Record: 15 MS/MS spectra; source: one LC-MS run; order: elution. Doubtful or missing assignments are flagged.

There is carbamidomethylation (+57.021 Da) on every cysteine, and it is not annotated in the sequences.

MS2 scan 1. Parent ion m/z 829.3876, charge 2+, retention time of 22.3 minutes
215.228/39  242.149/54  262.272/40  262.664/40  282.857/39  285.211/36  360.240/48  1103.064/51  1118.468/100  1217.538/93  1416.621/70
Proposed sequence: LQAQVECSHSSQQR
ID confidence: low, 60%
Could also be: none found
Neutral mass: 1656.761 Da
Fragment annotation:
b2+	242.15
y9+	1118.47
y10+	1217.54
y12+	1416.62

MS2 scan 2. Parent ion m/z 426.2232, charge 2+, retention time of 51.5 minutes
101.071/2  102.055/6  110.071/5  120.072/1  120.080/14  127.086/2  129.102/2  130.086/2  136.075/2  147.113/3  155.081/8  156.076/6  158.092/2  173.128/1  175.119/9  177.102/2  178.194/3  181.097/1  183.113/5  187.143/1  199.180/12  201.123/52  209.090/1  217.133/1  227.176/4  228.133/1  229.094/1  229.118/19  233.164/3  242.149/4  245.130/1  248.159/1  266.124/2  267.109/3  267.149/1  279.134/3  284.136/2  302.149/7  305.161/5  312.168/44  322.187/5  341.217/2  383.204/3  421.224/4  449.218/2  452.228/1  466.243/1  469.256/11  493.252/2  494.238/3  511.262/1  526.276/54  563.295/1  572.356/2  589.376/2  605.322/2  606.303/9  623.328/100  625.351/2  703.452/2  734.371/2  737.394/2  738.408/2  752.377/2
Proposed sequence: EVPFFGR
ID confidence: low, 45%
Could also be: EVPFGFR [very low, 10%]
Neutral mass: 850.432 Da
Fragment annotation (first sequence):
a1+	102.06
Imm-F	120.08
y1-NH3+	158.09
y1+	175.12
a2+	201.12
PF-CO internal	217.13
b2+	229.12
PF internal	245.13
y5++	312.17
PFFG internal	449.22
y4+	526.28
y5-NH3+	606.30
y5+	623.33

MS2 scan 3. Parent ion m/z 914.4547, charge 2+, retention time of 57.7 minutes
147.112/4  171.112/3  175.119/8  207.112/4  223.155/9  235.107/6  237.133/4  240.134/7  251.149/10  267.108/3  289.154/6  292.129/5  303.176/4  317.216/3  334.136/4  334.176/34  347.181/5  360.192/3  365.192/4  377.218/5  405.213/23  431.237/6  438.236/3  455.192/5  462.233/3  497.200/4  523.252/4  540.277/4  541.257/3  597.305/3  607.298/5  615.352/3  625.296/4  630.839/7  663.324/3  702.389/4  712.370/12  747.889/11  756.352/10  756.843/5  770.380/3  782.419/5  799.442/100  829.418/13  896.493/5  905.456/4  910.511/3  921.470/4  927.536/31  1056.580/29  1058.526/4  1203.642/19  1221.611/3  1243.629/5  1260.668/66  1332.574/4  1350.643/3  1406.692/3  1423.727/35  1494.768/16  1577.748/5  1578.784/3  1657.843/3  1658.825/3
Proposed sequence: HLNLEYHSSMIADAVK
ID confidence: high, 90%
Could also be: none found
From protein: Isocitrate dehydrogenase [NAD] subunit beta, mitochondrial (IDH3B, O43837)
Position in protein: 335-350
Neutral mass: 1826.895 Da
Fragment annotation:
y1+	147.11
a2+	223.16
b2+	251.15
y3+	317.22
b3-H2O+	347.18
b3+	365.19
b9++	541.26
b11++	663.32
b13++	756.35
b6+	770.38
p-H2O++	905.46
y9+	921.47
y10+	1058.53
y11+	1221.61
y12+	1350.64
y14+	1577.75
Likely interfering peptide: GIYAYGFEKPSAIQQR (2+), giving b2+ 171.11, y1+ 175.12, y2+ 303.18, b3+ 334.18, b4+ 405.21, y3+ 431.24, y5+ 615.35, b6+ 625.30, y6+ 702.39, y7+ 799.44, y8+ 927.54, y9+ 1056.58, y10+ 1203.64, y11+ 1260.67, y12+ 1423.73, y13+ 1494.77

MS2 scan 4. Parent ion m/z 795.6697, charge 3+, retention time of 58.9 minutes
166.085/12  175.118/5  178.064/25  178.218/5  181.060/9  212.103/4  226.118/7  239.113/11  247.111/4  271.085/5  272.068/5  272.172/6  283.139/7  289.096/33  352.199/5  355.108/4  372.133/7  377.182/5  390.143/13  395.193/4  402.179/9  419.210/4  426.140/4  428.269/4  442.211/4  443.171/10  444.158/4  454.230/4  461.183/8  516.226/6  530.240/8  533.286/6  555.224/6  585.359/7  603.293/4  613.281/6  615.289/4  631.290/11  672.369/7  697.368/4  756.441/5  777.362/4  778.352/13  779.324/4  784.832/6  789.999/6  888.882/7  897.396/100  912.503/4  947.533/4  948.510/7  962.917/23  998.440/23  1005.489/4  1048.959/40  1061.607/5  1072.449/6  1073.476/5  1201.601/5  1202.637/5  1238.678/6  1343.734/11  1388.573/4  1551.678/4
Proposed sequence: CQTAMPQYGCVWCEGERPR
ID confidence: high, 90%
Could also be: none found
From protein: Plexin-B1 (PLXNB1, O43157)
Position in protein: 1032-1050
Neutral mass: 2383.987 Da
Fragment annotation:
y1+	175.12
PQ internal	226.12
b2-H2O+	271.09
b2-NH3+	272.07
y2+	272.17
b2+	289.10
b3-H2O+	372.13
b3+	390.14
y3+	428.27
b4-H2O+	443.17
b4-NH3+	444.16
b4+	461.18
y12++	784.83
p-NH3+++	790.00
y14-NH3++	888.88
y14++	897.40
y15++	962.92
y16++	998.44
y17++	1048.96
y8-NH3+	1072.45
y11-NH3+	1388.57

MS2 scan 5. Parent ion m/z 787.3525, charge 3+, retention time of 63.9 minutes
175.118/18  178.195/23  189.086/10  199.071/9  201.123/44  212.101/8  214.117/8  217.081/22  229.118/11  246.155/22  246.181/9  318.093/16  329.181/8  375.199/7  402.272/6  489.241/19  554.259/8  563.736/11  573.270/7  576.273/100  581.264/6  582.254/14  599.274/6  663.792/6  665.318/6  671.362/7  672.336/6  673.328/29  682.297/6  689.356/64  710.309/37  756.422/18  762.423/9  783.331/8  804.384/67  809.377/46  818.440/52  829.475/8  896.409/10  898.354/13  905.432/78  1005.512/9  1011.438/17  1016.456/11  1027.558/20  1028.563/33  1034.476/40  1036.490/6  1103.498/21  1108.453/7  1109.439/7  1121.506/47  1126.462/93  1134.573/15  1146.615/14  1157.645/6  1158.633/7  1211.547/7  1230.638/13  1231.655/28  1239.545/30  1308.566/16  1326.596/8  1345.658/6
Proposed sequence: DLDTHQVSDDLSETDISNEAR
ID confidence: very high, 99%
Could also be: none found
From protein: Rab effector MyRIP (MYRIP, Q8NFW9)
Position in protein: 550-570
Neutral mass: 2359.036 Da
Fragment annotation:
y1+	175.12
DT-CO internal	189.09
DT-H2O internal	199.07
a2+	201.12
DT internal	217.08
b2+	229.12
y2+	246.16
SDD internal	318.09
y3+	375.20
y4+	489.24
a5+	554.26
b10++	563.74
y5+	576.27
b5+	582.25
b12++	663.79
y6-NH3+	672.34
y6+	689.36
b6+	710.31
y7+	804.38
b7+	809.38
b8+	896.41
y8+	905.43
b9+	1011.44
y9-H2O+	1016.46
y9+	1034.48
y10-H2O+	1103.50
b10-H2O+	1108.45
b10-NH3+	1109.44
y10+	1121.51
b10+	1126.46
a11+	1211.55
b11+	1239.55
b12-H2O+	1308.57
Likely interfering peptide: KAEVNTIPGFDGVVK (2+), giving y2+ 246.18, b3+ 329.18, y4+ 402.27, b7+ 756.42, y8+ 818.44, y11+ 1146.62

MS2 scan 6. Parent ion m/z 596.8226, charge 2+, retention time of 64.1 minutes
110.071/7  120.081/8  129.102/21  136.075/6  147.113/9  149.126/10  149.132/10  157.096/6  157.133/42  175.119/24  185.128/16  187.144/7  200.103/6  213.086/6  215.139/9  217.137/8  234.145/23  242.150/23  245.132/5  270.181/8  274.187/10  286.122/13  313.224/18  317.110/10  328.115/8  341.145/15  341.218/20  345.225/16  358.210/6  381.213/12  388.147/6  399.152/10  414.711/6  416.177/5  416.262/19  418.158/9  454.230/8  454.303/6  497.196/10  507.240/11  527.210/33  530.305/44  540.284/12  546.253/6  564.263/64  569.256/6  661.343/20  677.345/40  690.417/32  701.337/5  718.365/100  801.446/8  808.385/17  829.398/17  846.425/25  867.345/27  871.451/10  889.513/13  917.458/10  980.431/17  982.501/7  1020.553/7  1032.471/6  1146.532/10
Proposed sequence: ATMAQPLVFSK
ID confidence: high, 90%
Could also be: none found
From protein: KN motif and ankyrin repeat domain-containing protein 1 (KANK1, Q14678)
Position in protein: 504-514
Neutral mass: 1191.631 Da
Fragment annotation:
Imm-F	120.08
y1-H2O+	129.10
y1+	147.11
y2+	234.15
b3-H2O+	286.12
y3+	381.21
y6+	690.42
y7-NH3+	801.45
y8+	889.51
y9+	1020.55
Likely interfering peptide: AIGVLTSGGDAQGMNAAVR (3+), giving y1+ 175.12, b2+ 185.13, b3+ 242.15, y2+ 274.19, b4+ 341.22, y3+ 345.23, y4+ 416.26, b5+ 454.30, y5+ 530.31, y6+ 661.34, y7+ 718.37, y8+ 846.43, b10+ 871.45, y9+ 917.46, y12+ 1146.53

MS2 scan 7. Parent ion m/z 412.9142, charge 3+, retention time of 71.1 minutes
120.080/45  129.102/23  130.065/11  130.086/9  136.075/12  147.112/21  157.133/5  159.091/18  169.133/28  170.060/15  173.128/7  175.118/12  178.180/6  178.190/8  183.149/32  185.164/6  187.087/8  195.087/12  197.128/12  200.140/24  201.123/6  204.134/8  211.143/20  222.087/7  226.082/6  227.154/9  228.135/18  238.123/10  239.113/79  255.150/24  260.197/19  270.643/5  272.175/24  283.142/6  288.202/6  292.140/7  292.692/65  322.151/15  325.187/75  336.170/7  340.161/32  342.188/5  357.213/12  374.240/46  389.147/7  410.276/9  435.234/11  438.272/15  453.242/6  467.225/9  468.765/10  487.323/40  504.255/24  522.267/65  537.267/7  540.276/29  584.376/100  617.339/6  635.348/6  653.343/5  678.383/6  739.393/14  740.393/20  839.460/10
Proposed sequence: THTISLPINLK
ID confidence: very high, 99%
Could also be: none found
From protein: von Willebrand factor A domain-containing protein 8 (VWA8, A3KMH1)
Position in protein: 1260-1270
Neutral mass: 1235.721 Da
Fragment annotation:
y1-H2O+	129.10
y1-NH3+	130.09
y1+	147.11
IS-CO internal	173.13
LP-CO internal	183.15
IN-CO internal	200.14
IS internal	201.12
LP internal	211.14
IN internal	228.14
b2+	239.11
y2+	260.20
b5++	270.64
y5++	292.69
b3-H2O+	322.15
PIN internal	325.19
b3+	340.16
y3-NH3+	357.21
y3+	374.24
b4-H2O+	435.23
LPIN internal	438.27
b4+	453.24
y4+	487.32
b5-H2O+	522.27
b5+	540.28
y5+	584.38
b6-H2O+	635.35

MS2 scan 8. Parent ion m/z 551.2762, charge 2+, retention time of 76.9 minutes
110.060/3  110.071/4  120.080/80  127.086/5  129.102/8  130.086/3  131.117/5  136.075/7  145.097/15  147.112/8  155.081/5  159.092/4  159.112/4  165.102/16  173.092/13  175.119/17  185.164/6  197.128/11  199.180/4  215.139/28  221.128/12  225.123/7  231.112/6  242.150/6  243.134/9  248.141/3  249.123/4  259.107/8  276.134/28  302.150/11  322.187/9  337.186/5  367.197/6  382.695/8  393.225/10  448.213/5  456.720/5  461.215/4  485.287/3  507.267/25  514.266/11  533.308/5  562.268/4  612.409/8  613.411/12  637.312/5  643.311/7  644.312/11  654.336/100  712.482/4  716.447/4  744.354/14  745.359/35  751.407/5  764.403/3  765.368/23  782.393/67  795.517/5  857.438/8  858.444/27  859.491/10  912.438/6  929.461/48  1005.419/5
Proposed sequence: ATFQFNAFR
ID confidence: very high, 99%
Could also be: none found
From protein: Beta-tectorin (TECTB, Q96PL2)
Position in protein: 242-250
Neutral mass: 1100.538 Da
Fragment annotation:
Imm-F	120.08
a2+	145.10
b2-H2O+	155.08
b2+	173.09
y1+	175.12
TF-CO internal	221.13
TF-H2O internal	231.11
FQ-CO internal	248.14
TF internal	249.12
FQ internal	276.13
b3-H2O+	302.15
y2+	322.19
y3+	393.23
b4+	448.21
y7-NH3++	456.72
QFNA internal	461.22
y4+	507.27
y5-NH3+	637.31
y5+	654.34
y6-NH3+	765.37
y6+	782.39
y7-NH3+	912.44
y7+	929.46
Likely interfering peptide: ELLTEFGYK (2+), giving y1+ 147.11, b2+ 243.13, y3+ 367.20, y4+ 514.27, y5+ 643.31, y6+ 744.35, y7+ 857.44

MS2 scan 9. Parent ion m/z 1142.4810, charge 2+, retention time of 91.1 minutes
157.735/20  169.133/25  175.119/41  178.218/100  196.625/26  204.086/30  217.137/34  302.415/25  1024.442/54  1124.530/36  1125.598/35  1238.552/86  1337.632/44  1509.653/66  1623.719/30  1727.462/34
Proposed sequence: LMDDDANGDVDVEESDEFLR
ID confidence: high, 90%
Could also be: none found
From protein: Stromal interaction molecule 1 (STIM1, Q13586)
Position in protein: 74-93
Neutral mass: 2282.947 Da
Fragment annotation:
y1+	175.12
a2+	217.14
y8+	1024.44
y10+	1238.55
y11+	1337.63
y13+	1509.65
y14+	1623.72

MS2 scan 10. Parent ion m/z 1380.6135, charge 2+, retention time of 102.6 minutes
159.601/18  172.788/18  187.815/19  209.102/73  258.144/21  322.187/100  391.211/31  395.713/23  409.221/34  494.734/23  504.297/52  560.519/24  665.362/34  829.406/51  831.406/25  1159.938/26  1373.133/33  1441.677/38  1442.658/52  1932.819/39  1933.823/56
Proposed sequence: AHLSICFPDYDGPNTYEDAGNYIK
ID confidence: high, 90%
Could also be: none found
From protein: Guanine nucleotide-binding protein G(t) subunit alpha-1 (GNAT1, P11488)
Position in protein: 277-300
Neutral mass: 2759.212 Da
Fragment annotation:
b2+	209.10
b3+	322.19
b4-H2O+	391.21
b4+	409.22
b5-H2O+	504.30
y6+	665.36
b7+	829.41
y13+	1441.68

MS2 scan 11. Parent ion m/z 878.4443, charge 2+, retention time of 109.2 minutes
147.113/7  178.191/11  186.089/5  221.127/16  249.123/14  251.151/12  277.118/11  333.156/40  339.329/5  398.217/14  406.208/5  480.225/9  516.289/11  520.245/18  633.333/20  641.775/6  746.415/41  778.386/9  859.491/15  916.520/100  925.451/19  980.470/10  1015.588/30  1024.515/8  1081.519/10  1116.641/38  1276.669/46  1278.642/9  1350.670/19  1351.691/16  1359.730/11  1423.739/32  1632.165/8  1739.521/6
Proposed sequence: FGQFCTVGILINSGSR
ID confidence: very high, 99%
Could also be: none found
From protein: Mitochondrial-processing peptidase subunit alpha (PMPCA, Q10713)
Position in protein: 84-99
Neutral mass: 1754.874 Da
Fragment annotation:
GQ internal	186.09
b3+	333.16
y4+	406.21
b4+	480.23
y5+	520.25
y6+	633.33
y7+	746.42
y8+	859.49
y9+	916.52
y10+	1015.59
y11+	1116.64
y12+	1276.67
b12+	1350.67
y13+	1423.74

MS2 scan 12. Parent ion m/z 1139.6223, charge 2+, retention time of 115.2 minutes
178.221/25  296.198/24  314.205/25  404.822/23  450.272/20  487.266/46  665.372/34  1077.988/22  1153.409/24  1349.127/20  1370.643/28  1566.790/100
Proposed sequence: LISLLTAPVYEQAVDGGPGLHK
ID confidence: low, 60%
Could also be: none found
Neutral mass: 2277.230 Da
Fragment annotation:
b3-H2O+	296.20
b3+	314.21
y7+	665.37
y13+	1370.64
y15+	1566.79

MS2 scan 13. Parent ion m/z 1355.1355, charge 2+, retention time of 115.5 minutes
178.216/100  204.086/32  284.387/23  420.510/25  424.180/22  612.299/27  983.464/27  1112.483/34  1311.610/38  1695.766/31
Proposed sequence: EQTTGLAAELQQQQAEYEDLMGQK
ID confidence: low, 60%
Could also be: none found
Neutral mass: 2708.256 Da
Fragment annotation:
b6-H2O+	612.30
y8+	983.46
y9+	1112.48
y11+	1311.61
y14+	1695.77

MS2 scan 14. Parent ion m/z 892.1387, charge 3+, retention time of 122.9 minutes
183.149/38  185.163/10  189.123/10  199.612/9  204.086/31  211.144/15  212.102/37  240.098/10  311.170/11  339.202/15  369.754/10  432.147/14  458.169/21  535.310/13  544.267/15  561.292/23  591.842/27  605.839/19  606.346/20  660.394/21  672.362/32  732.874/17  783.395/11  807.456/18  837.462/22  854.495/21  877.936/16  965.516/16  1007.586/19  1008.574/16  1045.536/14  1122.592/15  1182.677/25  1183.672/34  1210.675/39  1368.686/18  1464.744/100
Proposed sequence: RLCNKPIQSLPNMDSIFSEALLK
ID confidence: high, 90%
Could also be: none found
From protein: Peroxisomal bifunctional enzyme (EHHADH, Q08426)
Position in protein: 197-219
Neutral mass: 2673.394 Da
Fragment annotation:
PIQ internal	339.20
PNMD internal	458.17
b4+	544.27
b10++	605.84
b10++ 13C	606.35
y6+	660.39
b5+	672.36
y13++	732.87
y7+	807.46
b15++	877.94
y9+	1007.59
a10+	1182.68
a10+ 13C	1183.67
b10+	1210.68
y13+	1464.74

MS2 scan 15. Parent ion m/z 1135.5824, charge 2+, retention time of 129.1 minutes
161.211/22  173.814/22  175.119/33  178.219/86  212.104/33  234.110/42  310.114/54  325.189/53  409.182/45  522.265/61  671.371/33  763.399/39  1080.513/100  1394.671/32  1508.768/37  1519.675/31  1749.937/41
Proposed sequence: DGHVILQLNSIPSSDFLCVR
ID confidence: high, 90%
Could also be: none found
From protein: Complement C5 (C5, P01031)
Position in protein: 1457-1476
Neutral mass: 2269.150 Da
Fragment annotation:
y1+	175.12
b3+	310.11
b4+	409.18
b5+	522.27
y9+	1080.51
y12+	1394.67

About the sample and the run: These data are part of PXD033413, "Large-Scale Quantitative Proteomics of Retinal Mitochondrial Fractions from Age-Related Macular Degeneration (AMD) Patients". The biological material was derived from Homo sapiens. The sample: material: retinal pigment epithelium, organelle-enriched fraction; clinical group: early AMD (Minnesota Grading System stage 2). The enzyme used for digestion was trypsin. The instrument was Orbitrap Fusion Lumos.